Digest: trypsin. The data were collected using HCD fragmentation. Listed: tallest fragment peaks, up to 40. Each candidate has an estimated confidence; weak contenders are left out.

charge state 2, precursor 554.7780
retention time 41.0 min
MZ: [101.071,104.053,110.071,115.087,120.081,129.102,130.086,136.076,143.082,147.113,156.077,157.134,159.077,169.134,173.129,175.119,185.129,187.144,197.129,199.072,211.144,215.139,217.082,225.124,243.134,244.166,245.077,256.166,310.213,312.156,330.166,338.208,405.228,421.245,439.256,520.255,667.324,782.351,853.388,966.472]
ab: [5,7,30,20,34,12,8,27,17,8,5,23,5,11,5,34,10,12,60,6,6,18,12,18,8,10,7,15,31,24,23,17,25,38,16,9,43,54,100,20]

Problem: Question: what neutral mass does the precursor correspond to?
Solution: Subtract 1.00728 from the m/z and multiply the result by 2: 1107.541 Da.

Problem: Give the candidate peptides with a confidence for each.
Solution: AAIADFDMVR
Est. probability: 0.99
Alternatives: none in contention

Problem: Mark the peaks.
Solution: 853.388 (y7), 782.351 (y6), 667.324 (y5), 175.119 (y1), 120.081 (Imm-F), 405.228 (y3), 157.134 (int. AI-CO), 115.087 (a2), 966.472 (y8), 143.082 (b2), 256.166 (b3), 185.129 (int. AI), 520.255 (y4), 104.053 (Imm-M)